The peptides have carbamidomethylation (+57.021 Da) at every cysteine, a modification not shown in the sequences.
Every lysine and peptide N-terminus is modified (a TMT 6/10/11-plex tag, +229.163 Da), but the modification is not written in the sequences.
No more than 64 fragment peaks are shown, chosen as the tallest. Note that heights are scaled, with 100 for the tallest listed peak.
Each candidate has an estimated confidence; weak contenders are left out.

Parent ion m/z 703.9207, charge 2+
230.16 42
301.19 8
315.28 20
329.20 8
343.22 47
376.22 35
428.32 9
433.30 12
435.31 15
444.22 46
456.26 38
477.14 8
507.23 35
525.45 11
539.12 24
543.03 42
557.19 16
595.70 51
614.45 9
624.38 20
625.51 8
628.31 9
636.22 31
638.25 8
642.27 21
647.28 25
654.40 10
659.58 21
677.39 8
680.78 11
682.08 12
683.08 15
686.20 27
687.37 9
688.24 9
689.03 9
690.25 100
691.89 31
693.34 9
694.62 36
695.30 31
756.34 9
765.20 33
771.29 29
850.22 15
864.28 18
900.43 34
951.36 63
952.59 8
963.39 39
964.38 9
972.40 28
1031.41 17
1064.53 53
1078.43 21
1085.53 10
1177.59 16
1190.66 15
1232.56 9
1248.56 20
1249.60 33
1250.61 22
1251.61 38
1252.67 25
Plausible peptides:
#1 LISVEEMK - confident, 99%
Modified residues: only the fixed ones
Formula: C57[13C]8H113N11[15N]2O18S
Theoretical neutral mass: 1405.8256 Da
Intensity explained: 37%
Bonds covered: 7 of 7
Organism: Homo sapiens
Assignments:
- a1, 315.28
- b1, 343.22
- y1, 376.22
- a2, 428.32
- b2, 456.26
- y2, 507.23
- b4-H2O, 624.38
- b4-H2O isotope, 625.51
- y3, 636.22
- b4, 642.27
- prec-H2O++, 694.62
- y4, 765.20
- b5, 771.29
- y5, 864.28
- b6, 900.43
- y6, 951.36
- b7, 1031.41
- y7, 1064.53

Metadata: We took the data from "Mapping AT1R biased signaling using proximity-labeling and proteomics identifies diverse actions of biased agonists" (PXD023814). Sample origin: Homo sapiens. Recorded for this sample: material: cells (streptavidin-enriched proximity-labeled proteins); genotype: doxycycline-inducible AT1R-APEX overexpression; extract: biotin-streptavidin enrichment; method: TMT multiplexed labeling, Orbitrap. Proteins were proteolysed with trypsin. The data were collected using CID fragmentation. Fragment masses are of low resolution, good to about 0.5 m/z.